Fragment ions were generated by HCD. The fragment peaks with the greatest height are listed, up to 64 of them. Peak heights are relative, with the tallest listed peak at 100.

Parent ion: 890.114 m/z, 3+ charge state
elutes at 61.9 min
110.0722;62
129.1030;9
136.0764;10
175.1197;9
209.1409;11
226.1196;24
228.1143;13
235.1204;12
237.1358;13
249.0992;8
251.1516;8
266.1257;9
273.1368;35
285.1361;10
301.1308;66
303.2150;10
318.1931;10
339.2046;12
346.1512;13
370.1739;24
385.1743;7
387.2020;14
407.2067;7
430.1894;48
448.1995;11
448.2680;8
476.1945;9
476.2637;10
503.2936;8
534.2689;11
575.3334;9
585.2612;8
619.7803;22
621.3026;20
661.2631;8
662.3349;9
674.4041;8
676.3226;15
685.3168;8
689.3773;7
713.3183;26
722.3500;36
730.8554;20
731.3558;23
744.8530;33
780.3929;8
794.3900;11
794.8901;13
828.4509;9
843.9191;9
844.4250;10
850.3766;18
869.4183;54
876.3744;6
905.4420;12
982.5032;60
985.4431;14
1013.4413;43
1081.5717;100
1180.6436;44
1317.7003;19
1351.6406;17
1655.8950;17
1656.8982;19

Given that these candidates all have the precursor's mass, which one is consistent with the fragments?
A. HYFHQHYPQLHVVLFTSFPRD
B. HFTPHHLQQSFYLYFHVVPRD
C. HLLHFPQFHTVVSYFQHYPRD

Result: A, HYFHQHYPQLHVVLFTSFPRD.

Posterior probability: 0.99
Fragment assignments:
m/z 387.2020: y3 +PRD
m/z 534.2689: y4 +F
m/z 621.3026: y5 +S
m/z 722.3500: y6 +T
m/z 869.4183: y7 +F
m/z 982.5032: y8 +L
m/z 1081.5717: y9 +V
m/z 1180.6436: y10 +V
m/z 1317.7003: y11 +H
m/z 1655.8950: y14 +PQL
m/z 828.4509: y14++
m/z 844.4250: y20+++
m/z 301.1308: b2 +HY
m/z 448.1995: b3 +F
m/z 585.2612: b4 +H
m/z 713.3183: b5 +Q
m/z 850.3766: b6 +H
m/z 1013.4413: b7 +Y
m/z 619.7803: b9++ +PQ
m/z 1351.6406: b10 +L
m/z 676.3226: b10++
m/z 744.8530: b11++ +H
m/z 794.3900: b12++ +V
m/z 843.9191: b13++ +V
m/z 370.1739: y3-NH3
m/z 430.1894: b3-H2O
m/z 273.1368: a2
m/z 985.4431: a7
m/z 209.1409: int. HV-CO
m/z 226.1196: int. PQ
m/z 237.1358: int. HV
m/z 251.1516: int. LH
m/z 266.1257: int. HQ
m/z 285.1361: int. FH
m/z 339.2046: int. PQL
m/z 476.2637: int. PQLH
m/z 575.3334: int. PQLHV
m/z 674.4041: int. PQLHVV
m/z 110.0722: imm(H)
m/z 136.0764: imm(Y)
m/z 794.8901: b12++ isotope
m/z 1656.8982: y14 isotope